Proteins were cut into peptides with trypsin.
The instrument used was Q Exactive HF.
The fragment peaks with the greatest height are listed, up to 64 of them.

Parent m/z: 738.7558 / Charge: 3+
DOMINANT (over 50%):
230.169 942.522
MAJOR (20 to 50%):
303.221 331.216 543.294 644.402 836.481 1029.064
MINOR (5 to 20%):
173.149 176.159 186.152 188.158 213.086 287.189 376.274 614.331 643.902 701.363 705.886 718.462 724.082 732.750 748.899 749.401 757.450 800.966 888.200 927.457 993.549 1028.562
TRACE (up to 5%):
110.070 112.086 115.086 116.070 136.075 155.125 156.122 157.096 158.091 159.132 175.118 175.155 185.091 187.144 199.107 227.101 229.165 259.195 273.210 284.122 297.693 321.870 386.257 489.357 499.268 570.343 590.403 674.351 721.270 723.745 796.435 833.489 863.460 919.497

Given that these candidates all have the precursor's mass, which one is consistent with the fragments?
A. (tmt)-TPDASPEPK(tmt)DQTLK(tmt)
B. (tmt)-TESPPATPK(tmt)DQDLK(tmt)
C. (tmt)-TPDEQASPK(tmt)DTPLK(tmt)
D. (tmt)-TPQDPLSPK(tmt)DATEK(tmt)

Result: A, (tmt)-TPDASPEPK(tmt)DQTLK(tmt). Count the b and y ions that match: 16 for A, 5 for B, 7 for C and 3 for D.

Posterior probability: 0.99
Identified fragments: 157.096 SP-CO internal, 185.091 SP internal, 199.107 PE-CO internal, 213.086 PD internal, 227.101 PE internal, 230.169 whole tag, 284.122 PDA internal, 287.189 y_3-NH3++, 303.221 a_1+, 331.216 b_1+, 376.274 y_1+, 489.357 y_2+, 543.294 b_3+, 570.343 PK(tmt)D internal, 590.403 y_3+, 614.331 b_4+, 644.402 y_7++, 701.363 b_5+, 718.462 y_4+, 732.750 prec-H2O+++, 748.899 b_10++, 749.401 b_10++ isotope, 757.450 y_9++, 796.435 PEPK(tmt)D internal, 800.966 y_10++, 833.489 y_5+, 836.481 y_11++, 927.457 b_7+, 942.522 y_13++